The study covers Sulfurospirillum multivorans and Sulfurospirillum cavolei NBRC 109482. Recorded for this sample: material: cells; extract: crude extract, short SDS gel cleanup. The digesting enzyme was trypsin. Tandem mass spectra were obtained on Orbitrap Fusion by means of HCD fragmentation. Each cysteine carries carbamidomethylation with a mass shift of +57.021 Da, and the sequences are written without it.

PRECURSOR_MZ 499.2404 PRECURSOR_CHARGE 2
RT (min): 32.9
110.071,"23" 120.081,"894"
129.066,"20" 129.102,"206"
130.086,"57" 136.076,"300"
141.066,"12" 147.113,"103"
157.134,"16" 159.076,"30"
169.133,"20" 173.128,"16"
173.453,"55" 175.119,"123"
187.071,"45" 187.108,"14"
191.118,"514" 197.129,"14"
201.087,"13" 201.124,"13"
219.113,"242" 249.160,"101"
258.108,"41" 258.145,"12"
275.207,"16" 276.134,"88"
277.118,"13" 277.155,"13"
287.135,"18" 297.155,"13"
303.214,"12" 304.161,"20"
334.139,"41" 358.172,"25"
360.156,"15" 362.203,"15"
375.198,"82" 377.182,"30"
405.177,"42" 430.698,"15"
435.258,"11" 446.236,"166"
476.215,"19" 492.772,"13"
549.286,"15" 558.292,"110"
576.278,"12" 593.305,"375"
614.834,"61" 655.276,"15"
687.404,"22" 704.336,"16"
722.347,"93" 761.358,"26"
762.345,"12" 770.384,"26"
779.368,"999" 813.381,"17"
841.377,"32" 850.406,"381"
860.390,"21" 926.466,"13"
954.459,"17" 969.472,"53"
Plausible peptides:
1) FAGEFAAER, 99%
PTMs: none; Molecular formula: C45H64N12O14; Theoretical neutral mass: 996.4665 Da; Explained intensity: 75%; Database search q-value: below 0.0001; Residues the ladder does not order: none
Fragment assignments: 120.081 [Imm-F], 129.066 [int(AG)], 159.076 [int(GE-CO)], 175.119 [y1], 187.071 [int(GE)], 191.118 [a2], 201.087 [int(AE)], 219.113 [b2], 258.108 [int(AGE)], 276.134 [b3], 277.118 [int(EF)], 287.135 [y2-NH3], 297.155 [y5²⁺], 304.161 [y2], 334.139 [int(GEF)], 358.172 [y3-NH3], 375.198 [y3], 377.182 [a4], 405.177 [b4], 446.236 [y4], 576.278 [y5-NH3], 593.305 [y5], 704.336 [y6-H2O], 722.347 [y6], 761.358 [y7-H2O], 762.345 [y7-NH3], 779.368 [y7], 850.406 [y8]